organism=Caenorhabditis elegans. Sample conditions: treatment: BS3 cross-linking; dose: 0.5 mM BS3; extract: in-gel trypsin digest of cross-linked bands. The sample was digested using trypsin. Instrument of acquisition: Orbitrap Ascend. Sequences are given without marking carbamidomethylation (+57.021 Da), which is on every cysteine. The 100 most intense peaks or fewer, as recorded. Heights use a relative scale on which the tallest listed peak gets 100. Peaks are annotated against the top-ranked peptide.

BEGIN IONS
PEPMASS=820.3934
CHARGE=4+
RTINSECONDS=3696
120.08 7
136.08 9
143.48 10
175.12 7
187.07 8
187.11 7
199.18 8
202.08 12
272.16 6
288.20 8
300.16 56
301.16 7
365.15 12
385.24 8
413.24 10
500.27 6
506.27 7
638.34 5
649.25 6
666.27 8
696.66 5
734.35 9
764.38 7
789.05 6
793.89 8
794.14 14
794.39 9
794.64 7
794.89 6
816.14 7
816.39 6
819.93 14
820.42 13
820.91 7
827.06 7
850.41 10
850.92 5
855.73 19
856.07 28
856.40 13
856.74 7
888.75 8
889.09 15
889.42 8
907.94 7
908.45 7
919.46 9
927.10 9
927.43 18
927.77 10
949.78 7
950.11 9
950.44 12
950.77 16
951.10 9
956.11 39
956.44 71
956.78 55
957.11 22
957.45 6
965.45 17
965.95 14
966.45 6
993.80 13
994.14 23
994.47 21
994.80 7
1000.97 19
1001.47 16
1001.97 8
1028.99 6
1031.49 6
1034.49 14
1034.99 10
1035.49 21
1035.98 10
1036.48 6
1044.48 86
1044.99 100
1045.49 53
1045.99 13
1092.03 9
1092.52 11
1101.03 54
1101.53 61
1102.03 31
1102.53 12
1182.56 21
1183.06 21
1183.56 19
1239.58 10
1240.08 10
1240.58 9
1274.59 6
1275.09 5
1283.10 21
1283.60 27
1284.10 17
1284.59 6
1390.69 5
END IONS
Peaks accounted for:
m/z 175.12: y1 +R
m/z 288.20: y2 +L
m/z 506.27: y3 +W[+31.9898]
m/z 919.46: y7
m/z 1034.49: y8 +D
m/z 638.34: y10(2+) +LK
m/z 1390.69: y11 +D
m/z 764.38: y12(2+) +H
m/z 907.94: y15(2+) +DTA
m/z 965.45: y16(2+) +D
m/z 1000.97: y17(2+) +A
m/z 1044.48: y18(2+) +S
m/z 696.66: y18(3+)
m/z 1101.03: y19(2+) +I
m/z 734.35: y19(3+)
m/z 1182.56: y20(2+) +Y
m/z 1239.58: y21(2+) +N
m/z 1283.10: y22(2+) +S
m/z 855.73: y22(3+)
m/z 888.75: y23(3+) +V
m/z 927.10: y24(3+) +D
m/z 956.11: y25(3+) +S
m/z 993.80: y26(3+) +L
m/z 1031.49: y27(3+) +L
m/z 187.07: b2 +AD
m/z 300.16: b3 +L
m/z 413.24: b4 +L
m/z 500.27: b5 +S
m/z 1035.49: b28(3+)
m/z 1092.03: y19-H2O(2+)
m/z 272.16: a3
m/z 385.24: a4
m/z 187.11: int VS
m/z 202.08: int SN
m/z 365.15: int SNY
m/z 136.08: immonium Y
m/z 301.16: b3 M+1
m/z 856.07: y22(3+) M+1
m/z 856.40: y22(3+) M+2
m/z 856.74: y22(3+) M+3
m/z 889.09: y23(3+) M+1
m/z 889.42: y23(3+) M+2
m/z 927.43: y24(3+) M+1
m/z 927.77: y24(3+) M+2
m/z 956.44: y25(3+) M+1
m/z 956.78: y25(3+) M+2
m/z 957.11: y25(3+) M+3
m/z 965.95: y16(2+) M+1
m/z 966.45: y16(2+) M+2
m/z 994.14: y26(3+) M+1
m/z 994.47: y26(3+) M+2
m/z 994.80: y26(3+) M+3
m/z 1001.47: y17(2+) M+1
m/z 1001.97: y17(2+) M+2
m/z 1044.99: y18(2+) M+1
m/z 1045.49: y18(2+) M+2
m/z 1045.99: y18(2+) M+3
m/z 1092.52: y19-H2O(2+) M+1
m/z 1101.53: y19(2+) M+1
m/z 1102.03: y19(2+) M+2
m/z 1102.53: y19(2+) M+3
m/z 1183.06: y20(2+) M+1
m/z 1183.56: y20(2+) M+2
m/z 1240.08: y21(2+) M+1
m/z 1240.58: y21(2+) M+2
m/z 1283.60: y22(2+) M+1
m/z 1284.10: y22(2+) M+2
m/z 1284.59: y22(2+) M+3
Top candidate: ADLLSDVSNYISADDTAHDLKDANIDW[+31.9898]LR
Probability: 90%
Molecular formula: C140H216N38O53 | Monoisotopic mass: 3277.5375 Da | Explained intensity: 83% | Bonds covered: 21 of 28 | Taxon: Caenorhabditis elegans | Precursor neutral mass: 3277.544 Da | Residues the ladder does not order: A1-D2, D15-A17, L20-K21, A23-D26